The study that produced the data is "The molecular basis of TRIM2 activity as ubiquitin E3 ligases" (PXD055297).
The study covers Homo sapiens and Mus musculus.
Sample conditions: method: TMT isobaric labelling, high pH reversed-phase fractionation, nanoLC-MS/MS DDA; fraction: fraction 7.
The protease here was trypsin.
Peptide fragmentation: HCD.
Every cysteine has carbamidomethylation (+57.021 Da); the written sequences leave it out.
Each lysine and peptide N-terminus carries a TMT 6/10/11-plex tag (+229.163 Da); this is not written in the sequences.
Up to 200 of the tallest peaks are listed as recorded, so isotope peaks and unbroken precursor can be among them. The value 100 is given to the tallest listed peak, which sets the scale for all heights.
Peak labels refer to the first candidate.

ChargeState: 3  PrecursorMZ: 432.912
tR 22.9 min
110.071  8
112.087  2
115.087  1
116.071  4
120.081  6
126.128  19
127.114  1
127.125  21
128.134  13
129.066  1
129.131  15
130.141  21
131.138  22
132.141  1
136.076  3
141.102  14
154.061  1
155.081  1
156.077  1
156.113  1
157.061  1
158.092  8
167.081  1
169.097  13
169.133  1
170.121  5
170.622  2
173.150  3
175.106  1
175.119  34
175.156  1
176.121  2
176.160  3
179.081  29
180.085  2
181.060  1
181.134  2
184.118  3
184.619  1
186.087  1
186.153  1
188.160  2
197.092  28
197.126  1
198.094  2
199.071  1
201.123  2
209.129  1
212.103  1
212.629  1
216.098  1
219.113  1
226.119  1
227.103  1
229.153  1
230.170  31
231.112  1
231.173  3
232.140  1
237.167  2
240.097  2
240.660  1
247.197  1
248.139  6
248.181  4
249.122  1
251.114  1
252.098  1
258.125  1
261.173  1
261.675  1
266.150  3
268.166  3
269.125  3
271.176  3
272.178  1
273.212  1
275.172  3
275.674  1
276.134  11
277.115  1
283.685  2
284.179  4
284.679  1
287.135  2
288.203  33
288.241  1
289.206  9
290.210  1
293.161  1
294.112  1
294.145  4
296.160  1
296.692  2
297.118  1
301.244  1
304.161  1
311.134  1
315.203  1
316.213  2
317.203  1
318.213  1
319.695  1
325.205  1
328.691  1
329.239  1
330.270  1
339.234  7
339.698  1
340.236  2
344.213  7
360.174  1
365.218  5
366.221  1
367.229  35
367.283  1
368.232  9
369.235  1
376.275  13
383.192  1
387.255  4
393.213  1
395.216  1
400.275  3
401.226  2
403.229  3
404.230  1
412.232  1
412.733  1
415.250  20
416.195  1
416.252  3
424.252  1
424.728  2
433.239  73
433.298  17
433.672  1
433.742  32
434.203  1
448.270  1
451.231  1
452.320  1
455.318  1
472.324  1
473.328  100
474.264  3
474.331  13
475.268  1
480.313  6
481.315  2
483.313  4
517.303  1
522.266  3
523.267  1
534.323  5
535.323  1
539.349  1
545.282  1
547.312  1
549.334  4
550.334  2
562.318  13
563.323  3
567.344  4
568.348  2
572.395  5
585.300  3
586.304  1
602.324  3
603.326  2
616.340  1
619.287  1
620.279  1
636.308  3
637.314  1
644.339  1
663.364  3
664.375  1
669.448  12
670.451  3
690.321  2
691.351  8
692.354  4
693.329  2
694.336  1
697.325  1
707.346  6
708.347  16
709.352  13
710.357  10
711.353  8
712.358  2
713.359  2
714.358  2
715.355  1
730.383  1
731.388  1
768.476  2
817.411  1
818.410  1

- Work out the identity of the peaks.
  175.12 (y1), 288.20 (y2), 403.23 (y3), 474.26 (y4), 602.32 (y5), 730.38 (y6), 817.41 (y7), 367.23 (b1), 184.12 (b1++), 480.31 (b2), 240.66 (b2++), 567.34 (b3), 284.18 (b3++), 412.23 (b5++), 158.09 (y1-NH3), 271.18 (y2-NH3), 585.30 (y5-NH3), 549.33 (b3-H2O), 275.17 (b3-H2O++), 339.23 (a1), 452.32 (a2), 539.35 (a3), 110.07 (imm. H), 112.09 (imm. R-NH3), 230.17 (whole tag), 126.13 (tag reporter), 127.13 (tag reporter), 128.13 (tag reporter), 129.13 (tag reporter), 130.14 (tag reporter), 131.14 (tag reporter), 132.14 (tag reporter iso1), 176.12 (y1 iso1), 184.62 (b1++ iso1), 231.17 (whole tag iso1), 272.18 (y2-NH3 iso1), 275.67 (b3-H2O++ iso1), 284.68 (b3++ iso1), 289.21 (y2 iso1), 290.21 (y2 iso2), 340.24 (a1 iso1), 368.23 (b1 iso1), 369.24 (b1 iso2), 404.23 (y3 iso1), 412.73 (b5++ iso1), 475.27 (y4 iso1), 481.32 (b2 iso1), 550.33 (b3-H2O iso1), 568.35 (b3 iso1), 586.30 (y5-NH3 iso1), 603.33 (y5 iso1), 731.39 (y6 iso1), 818.41 (y7 iso1)

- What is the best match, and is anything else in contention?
    HLSQQADLR | 0.99